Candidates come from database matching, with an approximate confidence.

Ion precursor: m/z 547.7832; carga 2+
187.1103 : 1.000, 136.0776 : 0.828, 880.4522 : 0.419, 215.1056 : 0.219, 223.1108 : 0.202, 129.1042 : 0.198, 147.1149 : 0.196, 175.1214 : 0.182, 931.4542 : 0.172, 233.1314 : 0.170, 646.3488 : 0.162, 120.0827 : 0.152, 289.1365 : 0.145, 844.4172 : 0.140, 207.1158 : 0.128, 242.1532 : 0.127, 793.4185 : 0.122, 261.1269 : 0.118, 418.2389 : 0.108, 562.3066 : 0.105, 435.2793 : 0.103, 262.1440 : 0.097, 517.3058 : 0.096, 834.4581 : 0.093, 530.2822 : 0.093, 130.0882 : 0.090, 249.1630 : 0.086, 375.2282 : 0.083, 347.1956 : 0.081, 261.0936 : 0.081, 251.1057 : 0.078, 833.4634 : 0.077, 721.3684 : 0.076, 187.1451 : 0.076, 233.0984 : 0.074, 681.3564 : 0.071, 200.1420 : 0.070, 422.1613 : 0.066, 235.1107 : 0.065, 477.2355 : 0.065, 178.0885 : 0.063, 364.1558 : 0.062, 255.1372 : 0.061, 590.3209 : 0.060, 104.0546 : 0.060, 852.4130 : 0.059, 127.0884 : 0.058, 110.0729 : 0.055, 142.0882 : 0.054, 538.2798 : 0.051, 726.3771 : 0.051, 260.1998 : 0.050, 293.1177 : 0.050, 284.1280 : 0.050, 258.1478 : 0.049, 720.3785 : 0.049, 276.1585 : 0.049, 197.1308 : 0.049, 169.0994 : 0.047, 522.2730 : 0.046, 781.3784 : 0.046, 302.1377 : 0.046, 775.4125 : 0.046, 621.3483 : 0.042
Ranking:
  DVSFEVAAEK (high, 90%)
Bonds covered: 8 of 9 | From protein: YpmS family protein (RAK27_17815, A0AAW9K750) | Location: 61-70 | Species: Carnobacterium maltaromaticum | Precursor neutral mass: 1093.552 Da | Residues the ladder does not order: D1-V2
Fragment assignments:
m/z 120.0827: imm F
m/z 129.1042: y(1)-18
m/z 130.0882: y(1)-17
m/z 147.1149: y(1)
m/z 187.1103: a(2)
m/z 215.1056: b(2)
m/z 242.1532: int(VAA)
m/z 258.1478: y(2)-18
m/z 276.1585: y(2)
m/z 284.1280: b(3)-18
m/z 302.1377: b(3)
m/z 347.1956: y(3)
m/z 364.1558: int(SFE)
m/z 418.2389: y(4)
m/z 517.3058: y(5)
m/z 646.3488: y(6)
m/z 775.4125: y(7)-18
m/z 793.4185: y(7)
m/z 880.4522: y(8)

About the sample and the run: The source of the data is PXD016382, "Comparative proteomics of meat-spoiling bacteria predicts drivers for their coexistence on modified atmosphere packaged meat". Experimental condition: material: bacterial cells; medium: meat simulation medium; time: exponential growth phase. Digestion: trypsin. Measured on Q Exactive HF-X (HCD).